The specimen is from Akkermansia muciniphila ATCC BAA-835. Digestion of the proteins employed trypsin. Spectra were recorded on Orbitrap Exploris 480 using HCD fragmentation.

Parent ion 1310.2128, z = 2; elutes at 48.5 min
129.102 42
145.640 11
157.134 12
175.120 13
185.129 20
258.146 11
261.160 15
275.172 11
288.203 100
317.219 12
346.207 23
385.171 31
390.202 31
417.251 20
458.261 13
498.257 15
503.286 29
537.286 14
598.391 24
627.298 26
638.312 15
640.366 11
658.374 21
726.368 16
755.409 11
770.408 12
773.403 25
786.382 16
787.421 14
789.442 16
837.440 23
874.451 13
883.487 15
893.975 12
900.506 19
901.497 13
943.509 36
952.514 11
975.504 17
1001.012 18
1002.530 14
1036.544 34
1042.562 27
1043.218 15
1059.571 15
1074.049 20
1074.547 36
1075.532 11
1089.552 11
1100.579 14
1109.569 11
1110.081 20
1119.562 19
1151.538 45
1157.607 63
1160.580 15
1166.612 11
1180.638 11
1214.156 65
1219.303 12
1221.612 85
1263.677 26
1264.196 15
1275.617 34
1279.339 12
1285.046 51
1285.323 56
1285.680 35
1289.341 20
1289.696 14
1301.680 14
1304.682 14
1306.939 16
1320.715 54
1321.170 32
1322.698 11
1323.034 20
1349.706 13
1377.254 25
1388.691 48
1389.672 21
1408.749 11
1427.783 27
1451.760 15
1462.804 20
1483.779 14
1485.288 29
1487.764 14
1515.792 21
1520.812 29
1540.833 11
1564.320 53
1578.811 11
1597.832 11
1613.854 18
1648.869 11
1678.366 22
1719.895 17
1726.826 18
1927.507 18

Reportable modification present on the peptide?
No, nothing to report.

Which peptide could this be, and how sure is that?
FLELLGNLAADLKPYGDTSALAAQK (0.99)

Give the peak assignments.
{"y2": 275.17, "y3": 346.21, "y4": 417.25, "y8": 789.44, "y12": 1221.61, "y13": 1349.71, "y14": 1462.80, "y16": 1648.87, "y17": 1719.90, "y20++": 1002.53, "b2": 261.16, "b3": 390.20, "b4": 503.29, "b7": 787.42, "b8": 900.51, "b11": 1157.61, "y1-H2O": 129.10, "y2-NH3": 258.15, "b7-NH3": 770.41, "b8-NH3": 883.49, "b19-H2O++": 1001.01, "b20-H2O++": 1036.54, "p-NH3++": 1301.68}
Probably mixed in: ALLNQMDLGASLEQLLAPGKANSFRDSENVM[Oxidation]PALLGK, charge 3, m/z 1310.02; its peaks: b2 185.13, y3 317.22, y6 598.39, b7 786.38, b15 1597.83